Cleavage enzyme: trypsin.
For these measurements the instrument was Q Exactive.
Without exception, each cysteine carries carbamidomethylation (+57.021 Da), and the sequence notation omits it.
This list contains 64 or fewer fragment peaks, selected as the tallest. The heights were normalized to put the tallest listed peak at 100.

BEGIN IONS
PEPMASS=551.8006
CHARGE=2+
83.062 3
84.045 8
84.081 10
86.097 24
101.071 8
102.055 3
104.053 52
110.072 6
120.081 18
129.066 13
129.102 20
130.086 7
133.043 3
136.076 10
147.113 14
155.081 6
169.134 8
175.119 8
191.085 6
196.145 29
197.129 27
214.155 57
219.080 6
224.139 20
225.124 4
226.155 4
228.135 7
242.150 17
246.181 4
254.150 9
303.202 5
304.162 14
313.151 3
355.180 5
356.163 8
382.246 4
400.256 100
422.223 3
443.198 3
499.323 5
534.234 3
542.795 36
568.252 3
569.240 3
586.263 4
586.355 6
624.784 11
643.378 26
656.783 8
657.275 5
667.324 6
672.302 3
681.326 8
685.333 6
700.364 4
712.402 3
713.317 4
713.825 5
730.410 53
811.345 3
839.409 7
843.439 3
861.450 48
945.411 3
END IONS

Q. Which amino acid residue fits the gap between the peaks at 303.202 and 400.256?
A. The difference is 97.054, which corresponds to proline (P), residue mass 97.053.

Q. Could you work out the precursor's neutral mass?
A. The expression (m/z − 1.00728) × 2 evaluates to 1101.587 Da.

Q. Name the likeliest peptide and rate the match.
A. QIMSGSVPGVK - near certain, 99%

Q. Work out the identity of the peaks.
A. 147.11: y1 +K, 246.18: y2 +V, 303.20: y3 +G, 400.26: y4 +P, 499.32: y5 +V, 586.36: y6 +S, 643.38: y7 +G, 730.41: y8 +S, 861.45: y9 +M, 242.15: b2 +QI, 129.10: y1-H2O, 130.09: y1-NH3, 382.25: y4-H2O, 712.40: y8-H2O, 843.44: y9-H2O, 422.22: y9-H2O 2+, 224.14: b2-H2O, 225.12: b2-NH3, 355.18: b3-H2O, 356.16: b3-NH3, 443.20: b4-NH3, 586.26: b6-H2O, 685.33: b7-H2O, 839.41: b9-H2O, 101.07: a1, 214.16: a2, 542.80: parent-H2O 2+, 155.08: internal PG, 169.13: internal VP-CO, 191.09: internal MS-CO, 197.13: internal VP, 219.08: internal MS, 254.15: internal VPG, 84.05: Imm-Q-NH3, 84.08: Imm-K-NH3, 86.10: Imm-L/I, 104.05: Imm-M

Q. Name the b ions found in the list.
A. b2.

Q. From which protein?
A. Myosin heavy chain, muscle (Mhc, P05661), residues 287 to 297; it is shared, with other genes numbering 2.